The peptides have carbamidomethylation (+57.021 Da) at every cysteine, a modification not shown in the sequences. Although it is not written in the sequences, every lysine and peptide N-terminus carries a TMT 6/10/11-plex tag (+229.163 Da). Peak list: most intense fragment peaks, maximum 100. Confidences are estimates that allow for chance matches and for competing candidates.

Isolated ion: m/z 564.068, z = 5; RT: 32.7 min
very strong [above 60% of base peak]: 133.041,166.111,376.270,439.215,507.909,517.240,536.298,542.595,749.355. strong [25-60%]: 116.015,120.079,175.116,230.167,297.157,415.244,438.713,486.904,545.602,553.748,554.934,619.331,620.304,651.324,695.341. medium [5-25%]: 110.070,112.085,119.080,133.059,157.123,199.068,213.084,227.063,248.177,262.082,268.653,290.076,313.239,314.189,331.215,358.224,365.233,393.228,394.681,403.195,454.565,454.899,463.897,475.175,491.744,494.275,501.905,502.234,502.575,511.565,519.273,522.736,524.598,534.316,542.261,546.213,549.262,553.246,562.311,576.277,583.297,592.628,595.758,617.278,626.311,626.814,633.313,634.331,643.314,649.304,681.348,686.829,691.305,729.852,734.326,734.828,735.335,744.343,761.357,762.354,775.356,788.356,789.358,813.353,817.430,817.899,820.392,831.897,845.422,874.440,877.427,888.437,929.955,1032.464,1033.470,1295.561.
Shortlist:
1. GAGFGPEHNRHCLLTCEDCK, 99%
PTMs: only the fixed ones
Theoretical neutral mass: 2815.3358 Da
Intensity explained: 43%
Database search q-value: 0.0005
Protein: OCIA domain-containing protein 2 (Ociad2, Q9D8W7)
Position in protein: 119-138
Measured neutral mass: 2815.304 Da
Assigned peaks:
immonium H: 110.070
immonium R-NH3: 112.085
immonium F: 120.079
immonium C(cam): 133.041
intact tag: 230.167
y2++: 268.653
b2+: 358.224
y1+: 376.270
b3+: 415.244
b11+++: 463.897
b8++: 491.744
b12+++: 517.240
y2-NH3+: 519.273
a4+: 534.316
y2+: 536.298
b13+++: 554.934
b4+: 562.311
b14+++: 592.628
b5+: 619.331
b15+++: 626.311
b10++: 626.814
y3-H2O+: 633.313
y3+: 651.324
b11-NH3++: 686.829
b11++: 695.341
y4-H2O+: 762.354
b12++: 775.356
a7+: 817.430
b13++: 831.897
b7+: 845.422
b14++: 888.437
b15-H2O++: 929.955

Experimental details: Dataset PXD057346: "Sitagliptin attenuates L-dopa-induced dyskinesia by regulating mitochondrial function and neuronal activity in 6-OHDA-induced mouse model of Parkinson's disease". The sample was taken from Mus musculus. The sample: run type: fraction series; material: striatum; mixed conditions: vehicle + L-dopa and sitagliptin + L-dopa; fraction: fraction 01. Protein cleavage by trypsin. MS2 spectra: HCD, acquired on Orbitrap Exploris 240.